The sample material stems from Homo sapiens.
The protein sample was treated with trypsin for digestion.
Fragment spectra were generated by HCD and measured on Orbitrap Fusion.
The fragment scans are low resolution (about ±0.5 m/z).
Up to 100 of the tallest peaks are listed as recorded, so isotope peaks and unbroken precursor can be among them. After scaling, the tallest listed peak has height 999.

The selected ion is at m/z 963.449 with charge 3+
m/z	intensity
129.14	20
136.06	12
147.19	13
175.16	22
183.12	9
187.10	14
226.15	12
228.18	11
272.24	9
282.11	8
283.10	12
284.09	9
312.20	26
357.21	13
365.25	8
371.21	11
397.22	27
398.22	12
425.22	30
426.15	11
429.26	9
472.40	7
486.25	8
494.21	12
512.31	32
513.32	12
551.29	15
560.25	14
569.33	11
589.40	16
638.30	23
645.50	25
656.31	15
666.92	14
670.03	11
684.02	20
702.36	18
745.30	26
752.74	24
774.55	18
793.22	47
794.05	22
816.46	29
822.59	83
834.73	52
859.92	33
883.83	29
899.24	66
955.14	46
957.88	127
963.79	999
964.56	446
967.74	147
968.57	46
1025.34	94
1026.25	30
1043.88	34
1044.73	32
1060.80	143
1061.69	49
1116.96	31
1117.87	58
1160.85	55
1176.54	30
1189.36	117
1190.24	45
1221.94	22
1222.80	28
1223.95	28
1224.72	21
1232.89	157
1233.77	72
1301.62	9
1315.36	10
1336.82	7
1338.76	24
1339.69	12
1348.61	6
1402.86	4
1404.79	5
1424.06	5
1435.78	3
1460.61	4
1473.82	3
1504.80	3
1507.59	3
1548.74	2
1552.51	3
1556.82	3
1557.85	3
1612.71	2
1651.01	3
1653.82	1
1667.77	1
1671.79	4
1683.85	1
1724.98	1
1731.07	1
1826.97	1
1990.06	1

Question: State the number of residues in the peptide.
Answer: Residue count: 27.

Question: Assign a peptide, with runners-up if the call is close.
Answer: (pyro)-QEALSGSLADHEYTARPNAFGMAQANR (98%)

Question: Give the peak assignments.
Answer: y(23)++ 1232.89, y(17)++ 967.74, y(19)++ 1060.80, parent-H2O+++ 957.88, y(22)++ 1189.36, y(18)++ 1025.34, y(16)++ 899.24, y(21)++ 1160.85, y(15)++ 834.73, y(22)+++ 793.22, y(24)+++ 859.92, b(5) 512.31, y(20)++ 1116.96, y(11) 1176.54, b(4) 425.22, y(25)+++ 883.83, a(4) 397.22, b(3) 312.20, y(20)+++ 745.30, y(17)+++ 645.50, y(14)++ 752.74, b(7)-H2O 638.30, y(1) 175.16, y(13)++ 702.36, b(7) 656.31, b(6)-H2O 551.29, y(12)++ 666.92, Imm-Y 136.06, b(5) 13C 513.32, b(5)-H2O 494.21, b(6) 569.33, b(4) 13C 426.15, y(2)-NH3 272.24, b(26)-H2O++ 1348.61, y(14) 1504.80, b(15) 1556.82, b(15) 13C 1557.85, y(15) 1667.77

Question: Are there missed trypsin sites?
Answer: Zero.

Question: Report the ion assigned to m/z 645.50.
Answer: The ion y(17)+++ gives the peak at m/z 645.50; it corresponds to the last 17 residues (HEYTARPNAFGMAQANR), charge 3+.

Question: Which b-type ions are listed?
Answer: b3, b4, b5, b6, b7 and b15.

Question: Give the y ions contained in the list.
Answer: y1, y11, y12, y13, y14, y15, y16, y17, y18, y19, y20, y21, y22, y23, y24 and y25.